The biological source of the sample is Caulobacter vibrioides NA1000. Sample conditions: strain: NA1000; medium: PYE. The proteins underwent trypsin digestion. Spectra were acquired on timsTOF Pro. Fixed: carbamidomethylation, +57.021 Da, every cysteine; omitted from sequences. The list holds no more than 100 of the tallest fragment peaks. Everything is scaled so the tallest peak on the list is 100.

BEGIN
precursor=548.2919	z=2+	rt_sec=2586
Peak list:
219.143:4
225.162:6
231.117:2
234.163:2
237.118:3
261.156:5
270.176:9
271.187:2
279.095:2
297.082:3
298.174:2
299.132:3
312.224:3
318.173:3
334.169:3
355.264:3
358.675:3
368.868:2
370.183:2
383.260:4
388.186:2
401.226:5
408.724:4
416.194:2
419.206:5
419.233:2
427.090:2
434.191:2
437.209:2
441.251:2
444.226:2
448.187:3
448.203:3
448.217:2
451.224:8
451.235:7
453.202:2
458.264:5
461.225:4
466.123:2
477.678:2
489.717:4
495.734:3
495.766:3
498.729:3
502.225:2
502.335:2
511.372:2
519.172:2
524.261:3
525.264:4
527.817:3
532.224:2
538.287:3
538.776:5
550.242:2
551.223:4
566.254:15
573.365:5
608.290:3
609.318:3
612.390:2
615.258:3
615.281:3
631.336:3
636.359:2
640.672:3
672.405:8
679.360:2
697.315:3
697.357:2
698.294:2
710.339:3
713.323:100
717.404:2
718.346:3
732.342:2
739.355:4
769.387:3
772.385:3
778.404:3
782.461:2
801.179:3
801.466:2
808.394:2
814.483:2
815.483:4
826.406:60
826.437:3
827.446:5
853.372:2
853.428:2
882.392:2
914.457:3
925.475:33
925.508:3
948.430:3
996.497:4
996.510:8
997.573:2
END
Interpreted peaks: 566.254: y4, 713.323: y5, 826.406: y6, 925.475: y7, 996.510: y8, 383.260: b4, 801.466: b7, 808.394: y6-H2O
Proposed peptide: VAVLFDRFE (99%)
PTMs: none | Formula: C52H78N12O14 | Precursor mass error: -6.2 ppm | Matched intensity: 44% | Bond coverage: 6 of 8 | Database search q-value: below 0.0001 | Cleavage: one end was not made by the enzyme